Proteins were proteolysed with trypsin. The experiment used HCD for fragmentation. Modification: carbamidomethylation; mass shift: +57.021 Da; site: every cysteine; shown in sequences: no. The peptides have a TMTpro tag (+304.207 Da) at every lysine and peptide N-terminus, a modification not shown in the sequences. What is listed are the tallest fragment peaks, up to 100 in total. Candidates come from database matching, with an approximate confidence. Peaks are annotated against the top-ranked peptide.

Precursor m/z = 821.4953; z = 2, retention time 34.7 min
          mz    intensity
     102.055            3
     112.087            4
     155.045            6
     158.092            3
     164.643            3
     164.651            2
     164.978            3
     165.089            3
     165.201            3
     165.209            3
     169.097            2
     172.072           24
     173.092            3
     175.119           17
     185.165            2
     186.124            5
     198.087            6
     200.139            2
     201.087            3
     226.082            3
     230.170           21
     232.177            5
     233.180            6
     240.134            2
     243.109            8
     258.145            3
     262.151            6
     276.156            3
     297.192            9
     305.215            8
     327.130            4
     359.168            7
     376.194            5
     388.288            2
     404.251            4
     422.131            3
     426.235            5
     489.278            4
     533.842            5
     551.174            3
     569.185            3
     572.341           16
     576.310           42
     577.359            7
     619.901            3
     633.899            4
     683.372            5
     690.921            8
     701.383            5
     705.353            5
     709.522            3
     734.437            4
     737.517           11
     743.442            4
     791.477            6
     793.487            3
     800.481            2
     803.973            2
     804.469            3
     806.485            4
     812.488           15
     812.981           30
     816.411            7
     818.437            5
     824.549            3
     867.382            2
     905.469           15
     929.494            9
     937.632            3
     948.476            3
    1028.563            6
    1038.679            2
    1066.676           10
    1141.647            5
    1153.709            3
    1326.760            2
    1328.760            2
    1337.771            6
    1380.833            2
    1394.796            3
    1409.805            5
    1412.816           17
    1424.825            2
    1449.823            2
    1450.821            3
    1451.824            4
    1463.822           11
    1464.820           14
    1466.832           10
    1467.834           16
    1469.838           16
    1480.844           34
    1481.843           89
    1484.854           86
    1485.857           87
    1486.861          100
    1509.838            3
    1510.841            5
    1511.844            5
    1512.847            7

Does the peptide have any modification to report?
No, none to report.

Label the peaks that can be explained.
102.055 (imm E), 112.087 (imm R-NH3), 158.092 (y1-NH3), 175.119 (y1), 262.151 (y2), 305.215 (tag ion), 359.168 (y3-NH3), 376.194 (y3), 489.278 (y4), 533.842 (b4++), 576.310 (y5), 577.359 (b5++), 633.899 (b6++), 690.921 (b7++), 705.353 (y6), 709.522 (a1), 734.437 (b8++), 737.517 (b1), 812.488 (precursor-H2O++), 812.981 (precursor-NH3++), 818.437 (y7), 824.549 (b2), 905.469 (y8), 937.632 (b3), 1038.679 (a4), 1066.676 (b4), 1153.709 (b5), 1380.833 (b7)

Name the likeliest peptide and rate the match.
KSLESINSR (0.99)

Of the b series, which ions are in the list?
b1, b2, b3, b4, b5, b6, b7 and b8.

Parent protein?
Large ribosomal subunit protein eL30 (RPL30, P62888, Homo sapiens), residues 9 to 17.

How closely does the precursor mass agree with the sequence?
The m/z should be 821.4926 in theory, so the error is +3.3 ppm.